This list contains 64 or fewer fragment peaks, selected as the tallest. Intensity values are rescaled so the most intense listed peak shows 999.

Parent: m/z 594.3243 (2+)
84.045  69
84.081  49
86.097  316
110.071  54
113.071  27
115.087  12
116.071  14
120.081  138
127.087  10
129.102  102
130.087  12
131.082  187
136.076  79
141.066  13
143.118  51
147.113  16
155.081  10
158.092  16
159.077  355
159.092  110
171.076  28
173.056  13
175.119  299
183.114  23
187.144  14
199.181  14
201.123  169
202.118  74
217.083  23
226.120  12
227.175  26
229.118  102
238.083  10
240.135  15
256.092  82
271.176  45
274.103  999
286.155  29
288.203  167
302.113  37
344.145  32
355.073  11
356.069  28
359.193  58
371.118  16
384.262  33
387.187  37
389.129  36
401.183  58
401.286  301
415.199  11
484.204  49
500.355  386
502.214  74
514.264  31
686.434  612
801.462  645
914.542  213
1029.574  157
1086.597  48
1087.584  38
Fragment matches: 86.097 L/I immonium | 131.082 a2 | 141.066 b2-H2O | 158.092 y1-NH3 | 159.077 b2 | 159.092 W immonium | 173.056 internal GD | 175.119 y1 | 199.181 internal II-CO | 201.123 internal DL-CO | 227.175 internal II | 229.118 internal DL | 256.092 b3-H2O | 271.176 y2-NH3 | 274.103 b3 | 286.155 internal WV | 288.203 y2 | 302.113 internal DW | 344.145 internal DLD | 359.193 a4 | 384.262 y3-NH3 | 387.187 b4 | 401.183 internal DWV | 401.286 y3 | 415.199 internal LDW | 484.204 b5-H2O | 500.355 y4 | 502.214 b5 | 514.264 internal LDWV | 686.434 y5 | 801.462 y6 | 914.542 y7 | 1029.574 y8 | 1086.597 y9
ID: TGDLDWVIIR
Assignment confidence: confident, 99%
Alternative assignments: none found
Modifications: none
Matched intensity: 85%
Backbone bonds with an ion: 9 of 9
Residues whose order the peaks leave open: none

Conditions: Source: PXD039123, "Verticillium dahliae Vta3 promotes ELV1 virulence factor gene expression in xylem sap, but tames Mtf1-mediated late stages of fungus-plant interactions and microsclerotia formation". The biological material was derived from Verticillium dahliae JR2. The sample: strain: JR2; material: mycelium; medium: potato dextrose medium; time: 5 days growth; extract: GFP-Trap pull-down eluate. Protease for the digest: trypsin. Instrument used: Q Exactive HF. Fragment m/z values are singly charged equivalents where a charge could be assigned, and as recorded otherwise.